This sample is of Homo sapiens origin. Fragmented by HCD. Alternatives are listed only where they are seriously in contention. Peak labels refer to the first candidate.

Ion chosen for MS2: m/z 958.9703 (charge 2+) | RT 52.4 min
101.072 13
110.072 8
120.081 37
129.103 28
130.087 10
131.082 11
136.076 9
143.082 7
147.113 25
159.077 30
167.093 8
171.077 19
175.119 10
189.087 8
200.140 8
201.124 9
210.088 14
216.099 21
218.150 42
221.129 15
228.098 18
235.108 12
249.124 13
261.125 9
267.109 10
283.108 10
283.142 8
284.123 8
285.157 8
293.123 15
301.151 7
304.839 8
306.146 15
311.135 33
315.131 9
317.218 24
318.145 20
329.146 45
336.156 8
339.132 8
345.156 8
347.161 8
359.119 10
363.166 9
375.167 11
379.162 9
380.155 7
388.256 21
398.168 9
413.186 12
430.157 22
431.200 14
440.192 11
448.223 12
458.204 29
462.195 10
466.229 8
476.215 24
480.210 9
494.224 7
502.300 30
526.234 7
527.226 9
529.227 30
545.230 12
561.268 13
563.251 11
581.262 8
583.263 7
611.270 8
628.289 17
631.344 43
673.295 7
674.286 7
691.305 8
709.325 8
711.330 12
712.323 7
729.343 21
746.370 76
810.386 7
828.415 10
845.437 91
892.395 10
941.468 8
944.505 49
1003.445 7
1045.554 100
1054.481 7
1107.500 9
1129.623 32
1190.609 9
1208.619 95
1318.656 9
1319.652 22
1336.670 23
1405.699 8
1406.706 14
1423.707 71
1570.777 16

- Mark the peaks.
  147.113 = y1, 218.150 = y2, 317.218 = y3, 388.256 = y4, 502.300 = y5, 631.344 = y6, 746.370 = y7, 845.437 = y8, 944.505 = y9, 1045.554 = y10, 1208.619 = y11, 1336.670 = y12, 1423.707 = y13, 1570.777 = y14, 159.077 = b2, 347.161 = b4, 494.224 = b5, 581.262 = b6, 129.103 = y1-H2O, 130.087 = y1-NH3, 200.140 = y2-H2O, 201.124 = y2-NH3, 729.343 = y7-NH3, 828.415 = y8-NH3, 1190.609 = y11-H2O, 1318.656 = y12-H2O, 1319.652 = y12-NH3, 1405.699 = y13-H2O, 228.098 = b3-H2O, 329.146 = b4-H2O, 476.215 = b5-H2O, 563.251 = b6-H2O, 691.305 = b7-H2O, 1054.481 = b10-H2O, 131.082 = a2, 466.229 = a5, 171.077 = TS-H2O internal, 189.087 = TS internal, 216.099 = SQ internal, 221.129 = TF-CO internal, 235.108 = FS internal, 249.124 = TF internal, 285.157 = NAV internal, 315.131 = ENA internal, 318.145 = STF-H2O internal, 336.156 = STF internal, 345.156 = FSQ-H2O internal, 359.119 = DEN internal, 363.166 = FSQ internal, 379.162 = SQY internal, 430.157 = DENA internal, 480.210 = SQYT internal, 526.234 = FSQY internal, 101.072 = immonium Q, 120.081 = immonium F, 136.076 = immonium Y

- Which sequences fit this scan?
  1. GTSTFSQYTVVDENAVAK (0.99)

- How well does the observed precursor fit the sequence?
  Calc. m/z 958.9654, error +5.1 ppm.

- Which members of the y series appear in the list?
  y1, y2, y3, y4, y5, y6, y7, y8, y9, y10, y11, y12, y13 and y14.